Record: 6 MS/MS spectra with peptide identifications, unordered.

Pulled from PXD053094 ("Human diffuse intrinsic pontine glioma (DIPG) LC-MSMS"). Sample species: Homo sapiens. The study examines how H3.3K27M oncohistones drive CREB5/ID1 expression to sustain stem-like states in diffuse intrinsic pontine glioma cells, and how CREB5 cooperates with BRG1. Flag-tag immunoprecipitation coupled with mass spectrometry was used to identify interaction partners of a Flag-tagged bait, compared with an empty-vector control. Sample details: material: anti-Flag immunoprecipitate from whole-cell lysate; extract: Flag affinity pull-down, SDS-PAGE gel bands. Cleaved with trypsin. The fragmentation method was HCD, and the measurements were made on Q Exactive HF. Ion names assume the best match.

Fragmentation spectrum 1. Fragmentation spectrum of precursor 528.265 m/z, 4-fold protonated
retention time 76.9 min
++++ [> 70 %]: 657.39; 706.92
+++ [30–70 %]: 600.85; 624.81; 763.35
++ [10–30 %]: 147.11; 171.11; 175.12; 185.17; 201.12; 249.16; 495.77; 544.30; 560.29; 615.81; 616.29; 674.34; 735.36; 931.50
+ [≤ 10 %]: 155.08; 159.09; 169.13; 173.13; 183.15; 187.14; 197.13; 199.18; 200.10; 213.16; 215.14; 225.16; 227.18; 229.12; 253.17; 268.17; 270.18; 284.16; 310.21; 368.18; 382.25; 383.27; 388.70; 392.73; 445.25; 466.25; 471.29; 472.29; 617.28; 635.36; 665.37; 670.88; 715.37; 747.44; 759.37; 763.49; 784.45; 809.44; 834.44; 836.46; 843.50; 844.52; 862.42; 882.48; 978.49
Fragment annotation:
175.12: y1
388.70: y6++
445.25: y7++
495.77: y8++
560.29: y9++
624.81: y10++
674.34: y11++
763.35: b6
862.42: b7
759.37: y6-NH3
615.81: y10-H2O++
735.36: a6
159.09: W immonium
ID: GRWESFVEETLTETNRR
Confidence: 99%
PTMs: none | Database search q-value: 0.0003 | Measured neutral mass: 2109.031 Da

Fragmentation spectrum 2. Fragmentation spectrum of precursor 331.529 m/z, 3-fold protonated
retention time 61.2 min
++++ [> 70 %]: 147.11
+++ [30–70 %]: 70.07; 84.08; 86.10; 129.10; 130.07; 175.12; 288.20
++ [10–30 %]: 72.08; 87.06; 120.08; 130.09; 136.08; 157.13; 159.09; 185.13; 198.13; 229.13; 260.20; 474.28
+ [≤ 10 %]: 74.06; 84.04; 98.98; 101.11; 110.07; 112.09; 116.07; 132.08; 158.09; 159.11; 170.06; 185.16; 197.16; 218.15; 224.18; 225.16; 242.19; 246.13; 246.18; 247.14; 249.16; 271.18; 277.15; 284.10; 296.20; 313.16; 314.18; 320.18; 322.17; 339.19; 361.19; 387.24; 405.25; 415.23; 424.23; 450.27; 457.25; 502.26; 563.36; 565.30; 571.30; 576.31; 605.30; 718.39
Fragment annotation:
175.12: y1
288.20: y2
474.28: y3
242.19: b2
405.25: b3
158.09: y1-NH3
271.18: y2-NH3
229.13: y3-NH3++
571.30: y4-NH3
424.23: y6-NH3++
224.18: b2-H2O
225.16: b2-NH3
387.24: b3-H2O
502.26: b4-NH3
101.11: a1
84.08: K-NH3 immonium
86.10: L/I immonium
87.06: N immonium
112.09: R-NH3 immonium
136.08: Y immonium
159.09: W immonium
ID: KLYNWLR
Confidence: 95%
PTMs: none | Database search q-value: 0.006 | Measured neutral mass: 991.565 Da

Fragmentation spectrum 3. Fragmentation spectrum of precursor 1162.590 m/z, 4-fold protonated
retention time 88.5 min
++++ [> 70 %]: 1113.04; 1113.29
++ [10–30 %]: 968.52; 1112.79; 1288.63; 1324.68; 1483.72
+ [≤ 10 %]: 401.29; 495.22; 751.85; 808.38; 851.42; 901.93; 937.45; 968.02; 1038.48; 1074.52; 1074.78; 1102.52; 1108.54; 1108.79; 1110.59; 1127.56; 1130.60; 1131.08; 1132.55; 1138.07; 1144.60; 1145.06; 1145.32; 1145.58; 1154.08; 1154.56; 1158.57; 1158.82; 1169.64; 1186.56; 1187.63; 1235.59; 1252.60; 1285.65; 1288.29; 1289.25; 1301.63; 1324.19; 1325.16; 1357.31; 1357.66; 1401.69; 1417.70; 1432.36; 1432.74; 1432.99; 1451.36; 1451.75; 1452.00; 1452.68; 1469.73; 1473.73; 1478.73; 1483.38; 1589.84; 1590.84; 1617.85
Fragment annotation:
1169.64: y9
1469.73: y12
968.02: y16++
1130.60: y19++
1187.63: y20++
1288.63: y22++
1324.19: y23++
1473.73: y25++
1483.38: y38+++
851.42: b15++
1483.72: b26++
1452.68: y12-NH3
968.52: y16++ isotope
ID: AKPGPQDTVERPFYDLWASDNPLDRPLVGQDEFFLEQTKK
Confidence: 90%
PTMs: none | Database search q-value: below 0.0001 | Measured neutral mass: 4646.331 Da

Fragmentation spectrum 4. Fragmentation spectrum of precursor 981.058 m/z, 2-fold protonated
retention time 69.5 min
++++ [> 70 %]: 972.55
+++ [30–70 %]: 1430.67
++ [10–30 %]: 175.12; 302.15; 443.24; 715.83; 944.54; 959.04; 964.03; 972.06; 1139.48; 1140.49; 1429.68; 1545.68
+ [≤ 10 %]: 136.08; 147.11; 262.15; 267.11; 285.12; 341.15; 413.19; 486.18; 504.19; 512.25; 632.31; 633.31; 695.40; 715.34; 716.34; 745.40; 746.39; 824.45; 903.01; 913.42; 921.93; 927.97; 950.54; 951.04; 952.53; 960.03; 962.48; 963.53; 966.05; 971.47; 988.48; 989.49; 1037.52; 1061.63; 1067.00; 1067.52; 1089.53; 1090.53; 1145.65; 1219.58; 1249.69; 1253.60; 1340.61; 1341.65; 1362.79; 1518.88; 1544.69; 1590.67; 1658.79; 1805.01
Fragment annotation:
175.12: y1
443.24: y4
1061.63: y9
824.45: y15++
1249.69: b12
1518.88: b14
695.40: y6-NH3
1145.65: y10-NH3
972.55: prec-NH3++
ID: LSLNNGSITHLVIRPNGR
Confidence: 90%
PTMs: none | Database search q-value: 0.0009 | Measured neutral mass: 1960.101 Da

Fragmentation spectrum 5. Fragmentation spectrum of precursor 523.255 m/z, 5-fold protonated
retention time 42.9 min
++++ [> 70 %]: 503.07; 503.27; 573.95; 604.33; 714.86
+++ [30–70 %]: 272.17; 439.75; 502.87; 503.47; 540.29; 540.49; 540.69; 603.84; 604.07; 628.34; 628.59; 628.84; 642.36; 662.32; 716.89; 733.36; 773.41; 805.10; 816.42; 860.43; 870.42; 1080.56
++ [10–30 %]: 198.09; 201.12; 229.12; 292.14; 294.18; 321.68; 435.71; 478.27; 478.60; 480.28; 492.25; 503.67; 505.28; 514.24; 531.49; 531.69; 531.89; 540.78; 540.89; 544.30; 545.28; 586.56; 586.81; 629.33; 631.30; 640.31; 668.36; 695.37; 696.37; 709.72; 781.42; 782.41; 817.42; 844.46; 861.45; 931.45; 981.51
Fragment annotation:
662.32: y6
733.36: y7
870.42: y8
435.71: y8++
1080.56: y10
540.78: y10++
714.86: y13++
860.43: y16++
573.95: y16+++
631.30: y18+++
492.25: b5
931.45: b19-H2O++
292.14: internal-PGH
ID: YGSALASAGDPGHPNHPLHASQNSAR
Confidence: 90%
PTMs: none | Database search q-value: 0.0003 | Measured neutral mass: 2611.239 Da

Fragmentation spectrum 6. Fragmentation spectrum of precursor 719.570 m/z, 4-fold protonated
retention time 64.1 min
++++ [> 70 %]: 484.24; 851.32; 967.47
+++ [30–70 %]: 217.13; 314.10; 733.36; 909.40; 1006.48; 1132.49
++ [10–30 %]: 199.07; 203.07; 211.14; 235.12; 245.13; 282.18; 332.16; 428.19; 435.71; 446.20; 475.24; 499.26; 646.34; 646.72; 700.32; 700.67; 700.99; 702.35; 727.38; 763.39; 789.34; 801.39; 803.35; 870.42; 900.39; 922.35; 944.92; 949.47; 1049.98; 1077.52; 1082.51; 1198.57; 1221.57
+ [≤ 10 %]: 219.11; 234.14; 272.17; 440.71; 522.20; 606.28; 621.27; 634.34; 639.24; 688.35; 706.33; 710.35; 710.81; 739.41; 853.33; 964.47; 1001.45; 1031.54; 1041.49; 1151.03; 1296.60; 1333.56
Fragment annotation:
234.14: y2
499.26: y4
733.36: y6
245.13: y6+++
870.42: y7
435.71: y7++
967.47: y8
484.24: y8++
1082.51: y9
1296.60: y11
803.35: y14++
909.40: y16++
944.92: y17++
1001.45: y18++
1049.98: y19++
700.32: y19+++
203.07: b2
949.47: y8-H2O
475.24: y8-H2O++
900.39: y16-H2O++
314.10: b3-H2O
211.14: internal-PL
235.12: internal-PH
282.18: internal-PLA
332.16: internal-PFS
446.20: internal-PFSN
522.20: internal-PDGHD
606.28: internal-PHSFH
ID: DSEPFSNPLAPDGHDVDDPHSFHQSK
Confidence: 99%
PTMs: none | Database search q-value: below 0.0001 | Measured neutral mass: 2874.251 Da